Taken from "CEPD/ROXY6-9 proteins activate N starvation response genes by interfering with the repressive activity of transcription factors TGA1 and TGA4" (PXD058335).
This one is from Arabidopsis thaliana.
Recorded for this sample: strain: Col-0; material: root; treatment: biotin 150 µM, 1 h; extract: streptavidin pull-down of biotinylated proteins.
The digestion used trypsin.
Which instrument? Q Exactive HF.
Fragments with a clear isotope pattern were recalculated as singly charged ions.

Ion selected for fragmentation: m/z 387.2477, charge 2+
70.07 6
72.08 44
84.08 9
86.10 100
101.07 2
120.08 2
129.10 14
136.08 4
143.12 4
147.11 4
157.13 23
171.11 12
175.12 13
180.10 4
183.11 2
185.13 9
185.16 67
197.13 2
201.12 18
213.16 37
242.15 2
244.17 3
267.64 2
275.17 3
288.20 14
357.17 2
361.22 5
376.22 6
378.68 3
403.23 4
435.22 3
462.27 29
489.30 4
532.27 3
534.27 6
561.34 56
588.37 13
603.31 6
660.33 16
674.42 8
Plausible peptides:
1. VLVTSVR	95%
Chemical formula: C34H64N10O10
Mass error: +0.2 ppm
Bonds covered: 5 of 6
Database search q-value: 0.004
Protein: Vacuolar protein sorting-associated protein 45 homolog (VPS45, O49048)
Protein positions: 2-8
Organism: Arabidopsis thaliana
Observed mass: 772.481 Da
Matched peaks: 72.08 (imm(V)), 86.10 (imm(L/I)), 175.12 (y1), 183.11 (internal VT-18), 185.16 (a2), 201.12 (internal VT), 213.16 (b2), 361.22 (y3), 462.27 (y4), 561.34 (y5), 674.42 (y6)